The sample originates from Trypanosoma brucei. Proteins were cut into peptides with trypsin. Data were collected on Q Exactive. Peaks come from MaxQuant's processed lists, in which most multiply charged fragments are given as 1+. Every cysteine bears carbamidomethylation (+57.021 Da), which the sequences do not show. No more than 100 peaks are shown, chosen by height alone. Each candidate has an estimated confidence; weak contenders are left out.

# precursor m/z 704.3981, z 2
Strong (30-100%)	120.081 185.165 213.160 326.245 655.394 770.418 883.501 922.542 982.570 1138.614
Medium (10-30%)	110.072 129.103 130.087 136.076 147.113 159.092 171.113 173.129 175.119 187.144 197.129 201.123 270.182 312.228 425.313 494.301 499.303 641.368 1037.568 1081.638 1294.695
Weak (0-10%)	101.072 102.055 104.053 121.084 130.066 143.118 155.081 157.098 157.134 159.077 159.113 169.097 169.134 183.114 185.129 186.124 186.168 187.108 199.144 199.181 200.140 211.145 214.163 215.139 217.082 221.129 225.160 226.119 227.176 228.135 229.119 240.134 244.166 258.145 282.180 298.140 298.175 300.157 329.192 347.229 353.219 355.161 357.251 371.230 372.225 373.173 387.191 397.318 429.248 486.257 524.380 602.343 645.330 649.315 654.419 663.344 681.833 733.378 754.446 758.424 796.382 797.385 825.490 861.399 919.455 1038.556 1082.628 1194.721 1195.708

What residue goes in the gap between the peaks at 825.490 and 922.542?
Observed 97.052, residue mass 97.053, matched to proline (P).

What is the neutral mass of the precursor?
The neutral mass is 1406.782 Da, from (m/z − 1.00728) × 2.

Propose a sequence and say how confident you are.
{"IGVTDPALFFSIK": 0.99}

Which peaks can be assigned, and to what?
- y1, 147.113
- y3, 347.229
- y4, 494.301
- y5, 641.368
- y6, 754.446
- y7, 825.490
- y8, 922.542
- y9, 1037.568
- y10, 1138.614
- y12, 1294.695
- b2, 171.113
- b3, 270.182
- b4, 371.230
- b5, 486.257
- y1-H2O, 129.103
- y1-NH3, 130.087
- b4-H2O, 353.219
- a2, 143.118
- internal-GVT-H2O, 240.134
- internal-GVT, 258.145
- internal-PAL, 282.180
- internal-GVTD, 373.173
- internal-PALF, 429.248
- immonium F, 120.081
- immonium F M+1, 121.084

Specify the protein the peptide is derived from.
MORN repeat-containing protein (Tb10.70.0600, Q38AY3), residues 24 to 36.